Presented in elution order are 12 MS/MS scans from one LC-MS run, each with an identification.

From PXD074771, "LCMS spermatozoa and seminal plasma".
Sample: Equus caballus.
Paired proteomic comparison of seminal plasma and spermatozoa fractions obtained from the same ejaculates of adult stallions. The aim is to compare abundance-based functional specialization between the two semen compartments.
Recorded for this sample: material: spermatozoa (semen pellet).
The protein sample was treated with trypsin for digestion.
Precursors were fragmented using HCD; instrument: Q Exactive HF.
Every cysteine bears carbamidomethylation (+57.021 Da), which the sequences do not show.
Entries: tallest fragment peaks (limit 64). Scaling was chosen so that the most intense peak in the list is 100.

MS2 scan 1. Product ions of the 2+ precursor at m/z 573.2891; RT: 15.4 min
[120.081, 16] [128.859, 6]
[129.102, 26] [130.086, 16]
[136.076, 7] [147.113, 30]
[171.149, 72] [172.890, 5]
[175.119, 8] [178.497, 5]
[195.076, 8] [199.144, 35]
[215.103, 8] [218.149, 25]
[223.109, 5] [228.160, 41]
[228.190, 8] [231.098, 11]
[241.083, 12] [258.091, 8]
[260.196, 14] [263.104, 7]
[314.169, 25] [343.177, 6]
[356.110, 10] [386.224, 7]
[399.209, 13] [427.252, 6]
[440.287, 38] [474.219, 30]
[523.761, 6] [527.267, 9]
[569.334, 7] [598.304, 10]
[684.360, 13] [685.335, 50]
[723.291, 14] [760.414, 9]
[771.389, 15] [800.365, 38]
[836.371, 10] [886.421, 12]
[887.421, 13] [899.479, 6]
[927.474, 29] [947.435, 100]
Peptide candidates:
* VVFDSAQHSR (99%)
PTMs: none
Chemical formula: C49H76N16O16
Mass error: +1.0 ppm
Bonds covered: 8 of 9
Species: Equus caballus
Stretches of unproven order: H8-S9
Peak annotations:
y1: 175.119
y3: 399.209
y4: 527.267
y5: 598.304
y6: 685.335
y6(2+): 343.177
y7: 800.365
y8: 947.435
y8(2+): 474.219
y9(2+): 523.761
b2: 199.144
a2: 171.149
internal FD: 263.104
imm F: 120.081

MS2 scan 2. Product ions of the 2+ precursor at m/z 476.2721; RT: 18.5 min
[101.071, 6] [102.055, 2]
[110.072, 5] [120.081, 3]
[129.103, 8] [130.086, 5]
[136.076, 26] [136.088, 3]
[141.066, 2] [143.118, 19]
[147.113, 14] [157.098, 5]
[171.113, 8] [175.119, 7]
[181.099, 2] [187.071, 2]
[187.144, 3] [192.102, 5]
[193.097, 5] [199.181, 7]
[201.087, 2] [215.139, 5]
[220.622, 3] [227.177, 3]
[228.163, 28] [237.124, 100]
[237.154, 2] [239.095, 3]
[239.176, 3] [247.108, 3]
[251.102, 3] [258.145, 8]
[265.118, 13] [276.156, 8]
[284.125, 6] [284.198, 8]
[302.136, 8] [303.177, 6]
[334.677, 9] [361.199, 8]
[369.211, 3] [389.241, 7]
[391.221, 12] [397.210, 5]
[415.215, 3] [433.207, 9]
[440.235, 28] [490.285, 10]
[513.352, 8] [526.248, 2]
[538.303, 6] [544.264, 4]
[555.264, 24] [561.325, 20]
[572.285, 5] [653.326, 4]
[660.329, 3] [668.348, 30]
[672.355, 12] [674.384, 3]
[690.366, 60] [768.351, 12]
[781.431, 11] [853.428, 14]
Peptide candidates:
* GLILDHGAR (99%)
PTMs: none
Chemical formula: C41H70N14O12
Mass error: -0.1 ppm
Bonds covered: 6 of 8
Species: Equus caballus
Stretches of unproven order: G1-L2, G7-A8
Peak annotations:
y1: 175.119
y3: 303.177
y4: 440.235
y4(2+): 220.622
y5: 555.264
y6: 668.348
y6(2+): 334.677
y7: 781.431
y7(2+): 391.221
b2: 171.113
b3: 284.198
a2: 143.118
imm H: 110.072

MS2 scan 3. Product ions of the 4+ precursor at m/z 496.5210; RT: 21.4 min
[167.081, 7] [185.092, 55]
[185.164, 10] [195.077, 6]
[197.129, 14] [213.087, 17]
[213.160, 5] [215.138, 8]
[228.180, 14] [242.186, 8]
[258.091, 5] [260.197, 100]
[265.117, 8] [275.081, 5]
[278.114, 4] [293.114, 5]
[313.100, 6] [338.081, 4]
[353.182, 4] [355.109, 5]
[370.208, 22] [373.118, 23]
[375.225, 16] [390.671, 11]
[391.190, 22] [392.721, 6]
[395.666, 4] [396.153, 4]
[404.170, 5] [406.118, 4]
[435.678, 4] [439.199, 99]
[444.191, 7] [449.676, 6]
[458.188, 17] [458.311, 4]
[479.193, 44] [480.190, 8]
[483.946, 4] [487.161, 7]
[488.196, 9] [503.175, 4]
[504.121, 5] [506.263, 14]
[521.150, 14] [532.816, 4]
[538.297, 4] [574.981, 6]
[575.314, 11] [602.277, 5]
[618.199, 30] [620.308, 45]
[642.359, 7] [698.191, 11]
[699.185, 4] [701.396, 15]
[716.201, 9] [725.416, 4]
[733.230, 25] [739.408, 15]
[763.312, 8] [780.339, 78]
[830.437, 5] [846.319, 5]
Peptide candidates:
* EIQYGSNKPVKPPLQER (90%)
PTMs: none
Chemical formula: C88H143N25O27
Mass error: -1.8 ppm
Bonds covered: 4 of 16
Species: Equus caballus
Stretches of unproven order: E1-Q3, G5-K11, P13-R17
Peak annotations:
y5: 642.359
y6: 739.408
y6(2+): 370.208
y13(2+): 725.416
y13(3+): 483.946
y14(3+): 538.297
b3-18: 353.182
a2: 215.138
Probably mixed in: DPCNMDLK (2+), giving b2 213.087, y2 260.197, b3 373.118, y3 375.225, b4 487.161, y4 506.263, b5 618.199, y5 620.308, b6 733.230, y6 780.339, b7 846.319

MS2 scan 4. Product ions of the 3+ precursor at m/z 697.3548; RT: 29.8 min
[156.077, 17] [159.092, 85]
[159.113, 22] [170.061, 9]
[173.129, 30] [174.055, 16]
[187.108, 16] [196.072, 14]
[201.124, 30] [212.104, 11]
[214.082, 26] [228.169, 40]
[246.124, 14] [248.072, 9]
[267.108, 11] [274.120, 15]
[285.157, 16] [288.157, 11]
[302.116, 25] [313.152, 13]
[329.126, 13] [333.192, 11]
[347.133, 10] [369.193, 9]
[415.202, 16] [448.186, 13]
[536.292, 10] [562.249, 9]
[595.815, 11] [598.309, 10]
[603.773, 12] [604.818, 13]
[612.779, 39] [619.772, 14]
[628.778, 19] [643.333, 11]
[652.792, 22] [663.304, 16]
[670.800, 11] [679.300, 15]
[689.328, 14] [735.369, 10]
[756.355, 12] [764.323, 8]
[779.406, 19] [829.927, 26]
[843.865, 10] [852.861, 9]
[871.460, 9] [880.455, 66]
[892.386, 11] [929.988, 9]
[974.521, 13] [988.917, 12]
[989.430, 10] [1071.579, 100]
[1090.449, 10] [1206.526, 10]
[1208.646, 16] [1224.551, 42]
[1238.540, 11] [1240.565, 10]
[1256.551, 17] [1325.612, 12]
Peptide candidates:
* GSSVTTYSVHPGTVNSELVR (90%)
PTMs: none
Chemical formula: C89H144N26O32
Mass error: -0.7 ppm
Bonds covered: 7 of 19
Stretches of unproven order: G1-S3, Y7-V9, G12-R20
Peak annotations:
y9: 974.521
y10: 1071.579
y10(2+): 536.292
y11: 1208.646
y11(2+): 604.818
y14(2+): 779.406
y15(2+): 829.927
y16(2+): 880.455
y17(2+): 929.988
y11-18(2+): 595.815
y16-18(2+): 871.460
b3-18: 214.082
b4-18: 313.152
internal SVT: 288.157

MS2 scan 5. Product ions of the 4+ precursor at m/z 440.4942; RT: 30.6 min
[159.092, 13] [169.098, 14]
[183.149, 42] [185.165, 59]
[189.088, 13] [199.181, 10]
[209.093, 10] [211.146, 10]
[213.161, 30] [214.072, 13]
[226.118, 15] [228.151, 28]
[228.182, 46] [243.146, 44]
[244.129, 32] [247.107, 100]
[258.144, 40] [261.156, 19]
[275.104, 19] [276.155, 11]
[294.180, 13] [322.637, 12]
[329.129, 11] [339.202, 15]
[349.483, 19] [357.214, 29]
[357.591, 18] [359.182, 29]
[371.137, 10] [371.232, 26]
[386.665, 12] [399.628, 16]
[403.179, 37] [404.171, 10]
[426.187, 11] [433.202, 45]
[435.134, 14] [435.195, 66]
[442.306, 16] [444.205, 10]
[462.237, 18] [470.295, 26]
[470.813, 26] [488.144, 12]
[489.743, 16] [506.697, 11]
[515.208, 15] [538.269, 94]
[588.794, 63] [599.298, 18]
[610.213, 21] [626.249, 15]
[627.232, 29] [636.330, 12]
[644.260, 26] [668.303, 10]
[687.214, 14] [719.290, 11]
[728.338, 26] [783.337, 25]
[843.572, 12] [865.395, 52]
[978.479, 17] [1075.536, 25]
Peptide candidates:
* IVSGIITPIHEHWEK (99%)
PTMs: none
Chemical formula: C82H127N21O22
Mass error: +0.7 ppm
Bonds covered: 11 of 14
Species: Equus caballus
Stretches of unproven order: I1-V2, S3-G4, E14-K15
Peak annotations:
y2: 276.155
y3: 462.237
y4: 599.298
y5: 728.338
y6: 865.395
y6(2+): 433.202
y7: 978.479
y7(2+): 489.743
y8: 1075.536
y8(2+): 538.269
y8(3+): 359.182
y9(2+): 588.794
b2: 213.161
b4: 357.214
b5: 470.295
y2-18: 258.144
y10-18(2+): 636.330
b4-18: 339.202
a2: 185.165
a5: 442.306
internal PI-28: 183.149
internal PI: 211.146
internal VSG-18: 226.118
internal VSG: 244.129
internal SGII: 371.232
internal HEH: 404.171
imm W: 159.092

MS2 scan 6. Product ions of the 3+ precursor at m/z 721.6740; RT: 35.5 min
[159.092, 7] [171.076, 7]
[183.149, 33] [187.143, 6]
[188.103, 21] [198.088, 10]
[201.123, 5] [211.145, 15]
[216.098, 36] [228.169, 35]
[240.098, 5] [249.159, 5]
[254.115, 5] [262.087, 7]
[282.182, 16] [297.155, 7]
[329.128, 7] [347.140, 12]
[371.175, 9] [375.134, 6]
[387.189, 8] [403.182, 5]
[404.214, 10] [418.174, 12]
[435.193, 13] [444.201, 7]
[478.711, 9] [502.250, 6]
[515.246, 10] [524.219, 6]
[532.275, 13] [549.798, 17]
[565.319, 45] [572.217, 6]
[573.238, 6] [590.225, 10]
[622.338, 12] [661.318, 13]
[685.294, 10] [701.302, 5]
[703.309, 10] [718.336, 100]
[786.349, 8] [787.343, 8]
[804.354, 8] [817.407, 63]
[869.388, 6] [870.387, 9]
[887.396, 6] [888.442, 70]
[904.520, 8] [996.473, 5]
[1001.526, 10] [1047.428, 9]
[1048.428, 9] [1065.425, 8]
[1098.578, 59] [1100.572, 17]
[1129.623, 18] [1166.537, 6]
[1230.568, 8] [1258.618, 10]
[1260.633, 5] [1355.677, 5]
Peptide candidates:
* NTMAGDLTTCPLAVGEQQEK (99%)
PTMs: only the fixed ones
Chemical formula: C88H147N25O34S2
Mass error: +0.8 ppm
Bonds covered: 15 of 19
Species: Equus caballus
Stretches of unproven order: N1-T2, G5-D6, Q18-K20
Peak annotations:
y3: 404.214
y4: 532.275
y5: 661.318
y6: 718.336
y7: 817.407
y8: 888.442
y9: 1001.526
y10: 1098.578
y10(2+): 549.798
y11: 1258.618
b2: 216.098
b3: 347.140
b4: 418.174
b6: 590.225
b7: 703.309
b8: 804.354
b10: 1065.425
y3-17: 387.189
y4-17: 515.246
y6-17: 701.302
b2-18: 198.088
b3-18: 329.128
b6-18: 572.217
b7-18: 685.294
b8-18: 786.349
b9-18: 887.396
b10-18: 1047.428
a2: 188.103
internal PL-28: 183.149
internal PL: 211.145
internal TC: 262.087
internal PLA: 282.182
internal CPL: 371.175
internal MAGD: 375.134
b10-18 M+1: 1048.428

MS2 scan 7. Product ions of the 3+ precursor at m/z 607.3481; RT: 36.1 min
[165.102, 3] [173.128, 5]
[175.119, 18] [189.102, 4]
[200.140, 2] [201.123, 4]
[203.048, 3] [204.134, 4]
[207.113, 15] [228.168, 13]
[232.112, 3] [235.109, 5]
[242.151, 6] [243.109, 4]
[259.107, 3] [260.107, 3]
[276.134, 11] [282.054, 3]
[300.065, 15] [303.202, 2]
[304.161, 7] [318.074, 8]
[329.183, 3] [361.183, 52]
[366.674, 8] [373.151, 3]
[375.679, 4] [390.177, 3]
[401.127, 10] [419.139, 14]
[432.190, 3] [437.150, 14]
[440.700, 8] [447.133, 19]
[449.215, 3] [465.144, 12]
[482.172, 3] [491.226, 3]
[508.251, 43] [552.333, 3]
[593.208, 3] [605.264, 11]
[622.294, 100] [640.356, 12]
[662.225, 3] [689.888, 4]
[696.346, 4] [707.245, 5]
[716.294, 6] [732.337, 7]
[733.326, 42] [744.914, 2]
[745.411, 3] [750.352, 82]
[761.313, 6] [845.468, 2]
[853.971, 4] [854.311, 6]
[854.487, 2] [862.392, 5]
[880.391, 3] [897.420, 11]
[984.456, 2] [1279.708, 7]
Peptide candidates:
* ISLQVPSHLQAETLVGK (90%)
PTMs: none
Chemical formula: C81H138N22O25
Mass error: +1.2 ppm
Bonds covered: 7 of 16
Species: Equus caballus
Stretches of unproven order: L3-Q4, P6-L9, Q10-L14, G16-K17
Peak annotations:
y2: 204.134
y3: 303.202
y8: 845.468
y12: 1279.708
y12(2+): 640.356
y13(2+): 689.888
y16(2+): 853.971
b2: 201.123
y14-18(2+): 744.914
y14-17(2+): 745.411
a2: 173.128

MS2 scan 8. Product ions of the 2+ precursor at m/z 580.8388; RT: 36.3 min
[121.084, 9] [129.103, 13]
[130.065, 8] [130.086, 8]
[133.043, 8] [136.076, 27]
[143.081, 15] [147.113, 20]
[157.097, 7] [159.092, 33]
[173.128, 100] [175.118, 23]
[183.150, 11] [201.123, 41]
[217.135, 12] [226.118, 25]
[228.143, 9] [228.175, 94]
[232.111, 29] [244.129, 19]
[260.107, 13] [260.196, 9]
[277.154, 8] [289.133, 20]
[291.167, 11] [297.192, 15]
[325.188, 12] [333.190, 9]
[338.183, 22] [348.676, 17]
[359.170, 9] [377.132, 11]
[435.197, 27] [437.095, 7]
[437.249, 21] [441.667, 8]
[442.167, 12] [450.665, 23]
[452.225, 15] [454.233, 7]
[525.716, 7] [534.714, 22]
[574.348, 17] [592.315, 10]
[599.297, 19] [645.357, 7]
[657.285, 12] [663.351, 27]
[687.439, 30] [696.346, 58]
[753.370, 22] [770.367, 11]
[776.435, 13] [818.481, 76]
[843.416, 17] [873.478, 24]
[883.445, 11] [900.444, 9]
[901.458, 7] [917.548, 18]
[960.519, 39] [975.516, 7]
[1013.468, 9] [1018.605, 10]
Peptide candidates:
* AATVMINSLLK (99%)
PTMs: none
Chemical formula: C51H93N13O15S
Mass error: -0.4 ppm
Bonds covered: 6 of 10
Species: Equus caballus
Stretches of unproven order: I6-L9
Peak annotations:
y1: 147.113
y2: 260.196
y6: 687.439
y7: 818.481
y8: 917.548
y9: 1018.605
b2: 143.081
b3: 244.129
y1-18: 129.103
y1-17: 130.086
b3-18: 226.118
b4-18: 325.188

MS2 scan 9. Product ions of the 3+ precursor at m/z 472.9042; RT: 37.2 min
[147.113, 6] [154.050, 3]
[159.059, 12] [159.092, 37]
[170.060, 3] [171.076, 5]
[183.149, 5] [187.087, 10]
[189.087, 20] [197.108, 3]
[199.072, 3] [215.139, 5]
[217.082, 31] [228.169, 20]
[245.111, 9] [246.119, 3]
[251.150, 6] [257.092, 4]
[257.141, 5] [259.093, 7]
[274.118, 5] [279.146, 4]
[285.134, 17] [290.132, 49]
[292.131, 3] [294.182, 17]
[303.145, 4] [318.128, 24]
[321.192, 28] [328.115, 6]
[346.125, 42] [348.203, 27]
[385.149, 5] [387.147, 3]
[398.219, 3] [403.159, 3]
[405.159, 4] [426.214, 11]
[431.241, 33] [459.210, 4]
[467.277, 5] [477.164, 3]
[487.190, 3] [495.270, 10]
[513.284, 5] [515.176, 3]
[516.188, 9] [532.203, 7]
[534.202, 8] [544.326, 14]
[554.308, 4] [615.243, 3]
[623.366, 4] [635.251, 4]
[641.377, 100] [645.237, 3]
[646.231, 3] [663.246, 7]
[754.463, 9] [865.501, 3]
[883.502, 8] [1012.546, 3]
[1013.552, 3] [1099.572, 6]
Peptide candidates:
* MWSEEIPLHFK (99%)
PTMs: none
Chemical formula: C67H97N15O17S
Mass error: +0.0 ppm
Bonds covered: 9 of 10
Species: Equus caballus
Stretches of unproven order: M1-W2
Peak annotations:
y1: 147.113
y2: 294.182
y3: 431.241
y4: 544.326
y5: 641.377
y5(2+): 321.192
y6: 754.463
y7: 883.502
y8: 1012.546
y9: 1099.572
b2: 318.128
b3: 405.159
b4: 534.202
b5: 663.246
y7-18: 865.501
b3-18: 387.147
b4-18: 516.188
b5-18: 645.237
a2: 290.132
a5: 635.251
internal SE-28: 189.087
internal SE-18: 199.072
internal SE: 217.082
internal LH: 251.150
internal HF-28: 257.141
internal EE: 259.093
internal WS: 274.118
internal HF: 285.134
internal SEE-18: 328.115
internal SEE: 346.125
internal PLH: 348.203
internal WSE-18: 385.149
internal LHF: 398.219
internal WSE: 403.159
internal SEEI: 459.210
internal PLHF: 495.270
internal WSEE: 532.203
imm W: 159.092
y8 M+1: 1013.552

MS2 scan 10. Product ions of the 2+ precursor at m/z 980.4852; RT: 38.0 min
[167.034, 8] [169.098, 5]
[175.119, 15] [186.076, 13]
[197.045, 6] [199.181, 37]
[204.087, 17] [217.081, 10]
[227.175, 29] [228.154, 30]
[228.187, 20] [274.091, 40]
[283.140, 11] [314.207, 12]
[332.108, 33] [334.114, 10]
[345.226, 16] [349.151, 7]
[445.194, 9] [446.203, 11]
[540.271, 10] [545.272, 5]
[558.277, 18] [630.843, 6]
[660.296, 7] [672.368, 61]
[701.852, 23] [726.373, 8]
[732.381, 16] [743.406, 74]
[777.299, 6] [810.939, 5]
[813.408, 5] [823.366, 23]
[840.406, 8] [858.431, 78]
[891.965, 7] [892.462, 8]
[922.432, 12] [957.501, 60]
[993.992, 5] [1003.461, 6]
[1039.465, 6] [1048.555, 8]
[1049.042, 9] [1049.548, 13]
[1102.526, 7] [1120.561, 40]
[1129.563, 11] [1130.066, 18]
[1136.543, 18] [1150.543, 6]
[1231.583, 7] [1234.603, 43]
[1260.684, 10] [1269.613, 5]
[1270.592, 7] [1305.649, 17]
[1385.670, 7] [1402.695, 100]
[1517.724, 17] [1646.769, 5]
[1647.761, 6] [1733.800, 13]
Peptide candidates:
* LLSEDPANYVDAPTEGIR (99%)
PTMs: none
Chemical formula: C85H134N22O31
Mass error: -1.4 ppm
Bonds covered: 14 of 17
Species: Equus caballus
Stretches of unproven order: T14-E15, G16-I17
Peak annotations:
y1: 175.119
y3: 345.226
y6: 672.368
y7: 743.406
y8: 858.431
y9: 957.501
y10: 1120.561
y11: 1234.603
y12: 1305.649
y13: 1402.695
y13(2+): 701.852
y14: 1517.724
y15: 1646.769
y16: 1733.800
b2: 227.175
b3: 314.207
b5: 558.277
b7: 726.373
b8: 840.406
b9: 1003.461
b13: 1385.670
b5-18: 540.271
b12-18: 1270.592
a2: 199.181
internal PA: 169.098
internal SE: 217.081
internal PAN: 283.140
internal SED: 332.108
internal ANY: 349.151
internal LSED: 445.194
internal PANY: 446.203
internal PANYV: 545.272
internal PANYVD: 660.296
y15 M+1: 1647.761

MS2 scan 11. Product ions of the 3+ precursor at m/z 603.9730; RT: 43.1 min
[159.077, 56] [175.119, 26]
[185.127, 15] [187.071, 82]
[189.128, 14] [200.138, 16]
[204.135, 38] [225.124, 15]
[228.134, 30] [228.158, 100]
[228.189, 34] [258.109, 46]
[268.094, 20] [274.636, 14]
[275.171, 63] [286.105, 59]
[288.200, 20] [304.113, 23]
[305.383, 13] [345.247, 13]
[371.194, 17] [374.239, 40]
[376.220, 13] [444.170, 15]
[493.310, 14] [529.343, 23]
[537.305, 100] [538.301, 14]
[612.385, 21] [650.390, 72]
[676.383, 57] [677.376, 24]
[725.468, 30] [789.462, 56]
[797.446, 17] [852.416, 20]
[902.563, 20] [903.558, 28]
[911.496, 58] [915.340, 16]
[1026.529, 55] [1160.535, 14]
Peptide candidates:
* GEADALNLDGGFIYVAGK (99%)
PTMs: none
Chemical formula: C81H124N20O27
Mass error: +1.5 ppm
Bonds covered: 11 of 17
Species: Equus caballus
Stretches of unproven order: G1-E2, D4-A5, L6-L8, G17-K18
Peak annotations:
y2: 204.135
y3: 275.171
y4: 374.239
y5: 537.305
y6: 650.390
y7: 797.446
y9: 911.496
y10: 1026.529
b2: 187.071
b3: 258.109
b5: 444.170
b12: 1160.535
a2: 159.077
internal AL: 185.127
internal LN-28: 200.138
internal LN: 228.134
internal ADAL: 371.194
internal IYV: 376.220

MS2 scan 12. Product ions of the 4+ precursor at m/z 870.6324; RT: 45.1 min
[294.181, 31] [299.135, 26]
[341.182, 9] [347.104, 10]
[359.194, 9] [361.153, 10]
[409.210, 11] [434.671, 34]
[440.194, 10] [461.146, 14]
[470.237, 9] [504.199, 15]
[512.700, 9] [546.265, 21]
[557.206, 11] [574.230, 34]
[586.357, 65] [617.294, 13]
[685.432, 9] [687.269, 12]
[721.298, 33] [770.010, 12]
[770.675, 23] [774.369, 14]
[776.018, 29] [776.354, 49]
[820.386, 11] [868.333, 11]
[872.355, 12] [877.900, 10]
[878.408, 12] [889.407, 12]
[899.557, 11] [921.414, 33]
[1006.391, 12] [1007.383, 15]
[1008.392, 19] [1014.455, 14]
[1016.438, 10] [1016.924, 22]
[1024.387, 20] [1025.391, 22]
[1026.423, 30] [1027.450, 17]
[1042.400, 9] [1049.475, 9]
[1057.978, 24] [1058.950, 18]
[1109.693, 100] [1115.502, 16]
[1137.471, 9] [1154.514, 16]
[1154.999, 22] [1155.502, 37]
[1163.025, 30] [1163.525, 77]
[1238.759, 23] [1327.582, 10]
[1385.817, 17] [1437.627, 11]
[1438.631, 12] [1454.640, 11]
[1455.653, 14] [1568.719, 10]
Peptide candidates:
* CGENLFM(+15.99)SSIPNSWSDAIQNWHDEVHDFK (90%)
PTMs: oxidation on M7
Chemical formula: C152H215N41O50S2
Mass error: +0.6 ppm
Bonds covered: 13 of 28
Stretches of unproven order: C1-E3, P11-I18, Q19-H22, E24-V25, F28-K29
Peak annotations:
y2: 294.181
y3: 409.210
y4: 546.265
y6: 774.369
y7: 889.407
y11: 1454.640
y19(2+): 1163.025
b3: 347.104
b4: 461.146
b5: 574.230
b6: 721.298
b7: 868.333
b9: 1042.400
y11-17: 1437.627
y19-17(2+): 1154.514
b5-17: 557.206
b9-18: 1024.387
b10-18: 1137.471
internal PNS: 299.135
internal SWS: 361.153
b9-18 M+1: 1025.391
y19(2+) M+1: 1163.525
y11-17 M+1: 1438.631
y11 M+1: 1455.653